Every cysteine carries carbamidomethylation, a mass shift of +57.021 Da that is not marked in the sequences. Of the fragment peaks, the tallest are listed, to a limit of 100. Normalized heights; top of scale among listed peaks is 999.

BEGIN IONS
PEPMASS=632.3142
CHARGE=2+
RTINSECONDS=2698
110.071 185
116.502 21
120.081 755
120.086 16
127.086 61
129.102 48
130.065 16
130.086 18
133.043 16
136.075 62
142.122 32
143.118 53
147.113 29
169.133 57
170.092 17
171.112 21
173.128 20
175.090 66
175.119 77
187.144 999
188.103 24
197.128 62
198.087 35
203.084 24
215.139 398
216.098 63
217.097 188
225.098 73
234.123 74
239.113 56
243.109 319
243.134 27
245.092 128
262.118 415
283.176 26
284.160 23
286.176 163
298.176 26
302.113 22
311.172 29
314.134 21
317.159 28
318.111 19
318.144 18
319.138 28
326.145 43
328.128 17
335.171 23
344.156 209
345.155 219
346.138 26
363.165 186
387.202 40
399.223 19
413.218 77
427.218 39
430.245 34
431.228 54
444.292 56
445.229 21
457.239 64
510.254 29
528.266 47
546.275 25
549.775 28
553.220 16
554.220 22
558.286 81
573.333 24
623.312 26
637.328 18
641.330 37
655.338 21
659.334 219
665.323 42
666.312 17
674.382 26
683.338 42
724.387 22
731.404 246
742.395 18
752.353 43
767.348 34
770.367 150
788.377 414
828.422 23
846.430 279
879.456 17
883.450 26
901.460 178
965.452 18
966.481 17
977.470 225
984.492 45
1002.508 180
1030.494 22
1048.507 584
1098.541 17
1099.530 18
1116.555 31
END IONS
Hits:
1. FNTIETTLTHS (secure, 99%)
Modified residues: none; Molecular formula: C55H86N14O20; Precursor error: -0.3 ppm; Backbone bonds with an ion: 9 of 10; Specificity: one end was not made by the enzyme
Fragment assignments: y2 at 243.109, y3 at 344.156, y4 at 457.239, y5 at 558.286, y6 at 659.334, y7 at 788.377, y8 at 901.460, y9 at 1002.508, y10 at 1116.555, b2 at 262.118, b3 at 363.165, y2-H2O at 225.098, y3-H2O at 326.145, y6-H2O at 641.330, y7-H2O at 770.367, y8-H2O at 883.450, y9-H2O at 984.492, y10-H2O at 1098.541, y10-NH3 at 1099.530, y10-H2O²⁺ at 549.775, b2-NH3 at 245.092, b3-H2O at 345.155, b3-NH3 at 346.138, a2 at 234.123, a3 at 335.171, precursor-H2O²⁺ at 623.312, TI-CO internal at 187.144, NT-CO internal at 188.103, TI-H2O internal at 197.128, NT-H2O internal at 198.087, TI internal at 215.139, NT internal at 216.098, TH internal at 239.113, IE internal at 243.134, TIET internal at 445.229, H immonium at 110.071, F immonium at 120.081

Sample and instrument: Digested with trypsin. Run on Orbitrap Exploris 480, fragmented with HCD.